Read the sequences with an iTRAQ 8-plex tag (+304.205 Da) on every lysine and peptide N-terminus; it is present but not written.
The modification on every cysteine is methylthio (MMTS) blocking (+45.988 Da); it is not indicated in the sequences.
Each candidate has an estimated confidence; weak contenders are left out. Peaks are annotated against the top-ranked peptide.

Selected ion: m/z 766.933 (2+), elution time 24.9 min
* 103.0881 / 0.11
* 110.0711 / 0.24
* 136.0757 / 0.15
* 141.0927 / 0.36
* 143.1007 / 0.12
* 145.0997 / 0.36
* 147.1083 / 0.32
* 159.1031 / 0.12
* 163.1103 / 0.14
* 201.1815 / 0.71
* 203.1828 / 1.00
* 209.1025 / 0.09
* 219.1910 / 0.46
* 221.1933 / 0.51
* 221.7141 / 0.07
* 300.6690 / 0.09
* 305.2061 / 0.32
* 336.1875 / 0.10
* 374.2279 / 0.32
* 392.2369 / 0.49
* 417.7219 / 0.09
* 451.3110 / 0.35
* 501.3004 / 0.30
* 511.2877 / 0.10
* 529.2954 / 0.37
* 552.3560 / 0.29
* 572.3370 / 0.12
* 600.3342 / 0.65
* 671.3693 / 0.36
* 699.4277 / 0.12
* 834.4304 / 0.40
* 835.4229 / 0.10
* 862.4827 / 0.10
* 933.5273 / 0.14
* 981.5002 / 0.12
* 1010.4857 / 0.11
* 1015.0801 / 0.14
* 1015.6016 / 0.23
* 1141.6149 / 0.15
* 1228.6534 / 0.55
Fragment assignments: y1 451.3110; y2 552.3560; y3 699.4277; y4 862.4827; y5 933.5273; y7 1141.6149; b1 392.2369; b2 529.2954; b3 600.3342; b4 671.3693; b4++ 336.1875; b5 834.4304; b5++ 417.7219; b6 981.5002; b2-H2O 511.2877; a2 501.3004; a3 572.3370; HA internal 209.1025; Imm-H 110.0711; Imm-Y 136.0757; cleaved tag 305.2061
Matches:
- SHAAYFTK (very high)
Elemental formula: C57[13C]14H109N17[15N]2O18 | Calculated monoisotopic mass: 1531.8608 Da | Matched intensity: 46% | Bond coverage: 7 of 7 | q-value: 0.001 | Precursor neutral mass: 1531.851 Da | Stretches of unproven order: none

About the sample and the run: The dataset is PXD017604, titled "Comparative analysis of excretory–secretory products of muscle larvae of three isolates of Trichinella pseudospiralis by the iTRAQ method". The sample is from Trichinella pseudospiralis. Conditions of this sample: material: excretory-secretory products of muscle larvae; time: muscle larva stage; isolates mixed: USA, Australia, Russia (2 channels each). The peptides come from proteins digested with trypsin. The measurements were made on Q Exactive.